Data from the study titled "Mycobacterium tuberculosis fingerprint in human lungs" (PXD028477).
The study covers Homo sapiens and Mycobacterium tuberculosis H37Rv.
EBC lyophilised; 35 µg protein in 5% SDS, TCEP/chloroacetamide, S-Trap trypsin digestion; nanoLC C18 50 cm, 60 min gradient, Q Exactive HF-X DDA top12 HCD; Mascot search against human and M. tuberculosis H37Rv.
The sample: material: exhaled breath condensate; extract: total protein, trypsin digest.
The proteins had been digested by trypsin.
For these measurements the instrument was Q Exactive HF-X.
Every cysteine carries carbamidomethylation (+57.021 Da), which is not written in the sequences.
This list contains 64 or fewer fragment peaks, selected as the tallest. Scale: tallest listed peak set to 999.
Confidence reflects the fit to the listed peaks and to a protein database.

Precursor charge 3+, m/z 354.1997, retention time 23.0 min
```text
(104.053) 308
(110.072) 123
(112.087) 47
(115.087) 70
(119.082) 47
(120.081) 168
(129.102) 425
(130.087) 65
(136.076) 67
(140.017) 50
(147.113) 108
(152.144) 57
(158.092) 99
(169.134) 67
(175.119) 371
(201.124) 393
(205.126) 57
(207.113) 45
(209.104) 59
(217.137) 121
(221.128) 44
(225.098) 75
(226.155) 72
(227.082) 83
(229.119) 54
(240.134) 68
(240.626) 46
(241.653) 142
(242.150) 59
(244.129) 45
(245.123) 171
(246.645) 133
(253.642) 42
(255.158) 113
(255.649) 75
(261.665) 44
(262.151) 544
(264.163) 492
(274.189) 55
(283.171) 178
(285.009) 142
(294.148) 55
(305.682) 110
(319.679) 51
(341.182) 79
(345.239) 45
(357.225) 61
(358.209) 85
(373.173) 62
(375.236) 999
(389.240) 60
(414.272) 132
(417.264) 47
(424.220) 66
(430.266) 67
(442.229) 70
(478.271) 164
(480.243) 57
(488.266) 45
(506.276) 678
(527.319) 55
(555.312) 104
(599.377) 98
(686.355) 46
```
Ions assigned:
175.119 y1
262.151 y2
375.236 y3
506.276 y4
253.642 y4^2+
226.155 b2
341.182 b3
442.229 b4
555.312 b5
686.355 b6
158.092 y1-NH3
245.123 y2-NH3
357.225 y3-H2O
358.209 y3-NH3
488.266 y4-H2O
424.220 b4-H2O
527.319 a5
201.124 int(IS)
244.129 int(KD)
104.053 M immonium
112.087 R-NH3 immonium
Proposed sequence: PKDTLMISR
Confidence: almost certain, 98%
Calculated mass: 1059.5747 Da
Precursor error: +2.5 ppm
Share of listed intensity explained: 51%
Bond coverage: 7 of 8